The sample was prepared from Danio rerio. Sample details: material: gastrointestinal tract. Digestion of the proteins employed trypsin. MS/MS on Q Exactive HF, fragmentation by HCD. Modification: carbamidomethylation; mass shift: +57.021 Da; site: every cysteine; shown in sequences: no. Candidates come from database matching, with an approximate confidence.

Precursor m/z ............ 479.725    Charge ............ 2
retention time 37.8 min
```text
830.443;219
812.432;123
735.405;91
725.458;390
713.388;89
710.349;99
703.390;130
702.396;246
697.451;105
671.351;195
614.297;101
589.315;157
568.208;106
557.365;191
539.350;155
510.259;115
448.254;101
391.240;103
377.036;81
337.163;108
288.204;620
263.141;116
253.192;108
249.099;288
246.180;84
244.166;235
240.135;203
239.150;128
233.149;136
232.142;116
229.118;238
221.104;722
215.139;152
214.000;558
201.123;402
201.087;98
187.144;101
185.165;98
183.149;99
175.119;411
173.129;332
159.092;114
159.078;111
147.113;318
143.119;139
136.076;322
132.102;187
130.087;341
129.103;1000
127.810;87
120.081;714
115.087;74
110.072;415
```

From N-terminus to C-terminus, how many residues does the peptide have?
The peptide has 8 residues.

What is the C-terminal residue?
K (lysine).

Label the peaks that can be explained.
y(1)	147.113
y(2)	244.166
y(3)	391.240
y(4)	448.254
y(6)	710.349
b(2)	249.099
b(5)	568.208
y(1)-H2O	129.103
y(1)-NH3	130.087
a(2)	221.104
immonium H	110.072
immonium F	120.081

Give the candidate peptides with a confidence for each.
(pyro)-QHFDGFPK (99%)

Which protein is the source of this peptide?
Prostaglandin reductase 1 (ptgr1.1, Q5PRB9), residues 11 to 18.

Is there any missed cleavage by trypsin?
Missed cleavages: none.